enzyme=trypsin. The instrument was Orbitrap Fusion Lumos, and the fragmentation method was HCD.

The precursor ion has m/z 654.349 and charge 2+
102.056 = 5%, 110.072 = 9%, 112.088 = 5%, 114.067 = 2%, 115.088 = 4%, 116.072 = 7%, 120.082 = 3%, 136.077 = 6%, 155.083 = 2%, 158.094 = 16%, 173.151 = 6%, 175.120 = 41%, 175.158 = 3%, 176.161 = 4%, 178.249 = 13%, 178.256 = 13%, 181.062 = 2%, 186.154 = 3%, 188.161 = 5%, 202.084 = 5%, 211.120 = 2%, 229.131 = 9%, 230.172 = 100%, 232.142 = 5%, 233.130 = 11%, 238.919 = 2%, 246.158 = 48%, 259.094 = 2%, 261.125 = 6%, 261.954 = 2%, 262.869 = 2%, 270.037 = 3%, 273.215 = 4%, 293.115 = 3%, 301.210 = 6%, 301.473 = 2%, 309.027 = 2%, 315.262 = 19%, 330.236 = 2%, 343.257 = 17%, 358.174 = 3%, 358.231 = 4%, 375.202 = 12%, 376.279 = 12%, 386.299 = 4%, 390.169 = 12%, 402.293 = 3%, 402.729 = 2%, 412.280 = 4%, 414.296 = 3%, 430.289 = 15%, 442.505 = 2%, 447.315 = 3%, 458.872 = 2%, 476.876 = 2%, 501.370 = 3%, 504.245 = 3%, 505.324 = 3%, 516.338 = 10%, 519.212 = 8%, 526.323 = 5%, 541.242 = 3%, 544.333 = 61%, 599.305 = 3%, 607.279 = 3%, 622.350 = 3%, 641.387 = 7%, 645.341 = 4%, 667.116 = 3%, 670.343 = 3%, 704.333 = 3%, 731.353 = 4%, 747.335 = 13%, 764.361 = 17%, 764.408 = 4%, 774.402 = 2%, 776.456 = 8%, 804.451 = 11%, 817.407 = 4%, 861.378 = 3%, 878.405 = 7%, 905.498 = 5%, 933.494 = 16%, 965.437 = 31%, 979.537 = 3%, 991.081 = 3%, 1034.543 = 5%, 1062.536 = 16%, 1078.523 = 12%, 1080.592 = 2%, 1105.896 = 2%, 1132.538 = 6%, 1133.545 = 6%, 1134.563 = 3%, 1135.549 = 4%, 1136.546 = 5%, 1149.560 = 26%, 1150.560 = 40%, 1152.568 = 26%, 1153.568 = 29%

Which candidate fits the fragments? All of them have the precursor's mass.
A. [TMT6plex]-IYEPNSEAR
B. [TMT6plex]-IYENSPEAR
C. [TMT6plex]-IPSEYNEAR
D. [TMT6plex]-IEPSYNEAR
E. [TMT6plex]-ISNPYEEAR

Candidate E: [TMT6plex]-ISNPYEEAR. Series b and y, matched ions: 7 for A, 7 for B, 7 for C, 7 for D and 14 for E.

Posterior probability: 99%
Fragment assignments: 102.056 (immonium E), 112.088 (immonium R-NH3), 136.077 (immonium Y), 158.094 (y1-NH3), 175.120 (y1), 202.084 (internal SN), 229.131 (y2-NH3), 230.172 (whole tag), 233.130 (internal PY-CO), 246.158 (y2), 259.094 (internal EE), 261.125 (internal PY), 293.115 (internal YE), 315.262 (a1), 343.257 (b1), 358.174 (y3-NH3), 375.202 (y3), 390.169 (internal PYE), 402.293 (a2), 412.280 (b2-H2O), 430.289 (b2), 504.245 (y4), 516.338 (a3), 519.212 (internal PYEE), 526.323 (b3-H2O), 544.333 (b3), 641.387 (b4), 645.341 (precursor-H2O++), 747.335 (y6-NH3), 764.361 (y6), 776.456 (a5), 804.451 (b5), 861.378 (y7-NH3), 878.405 (y7), 905.498 (a6), 933.494 (b6), 965.437 (y8), 1034.543 (a7), 1062.536 (b7)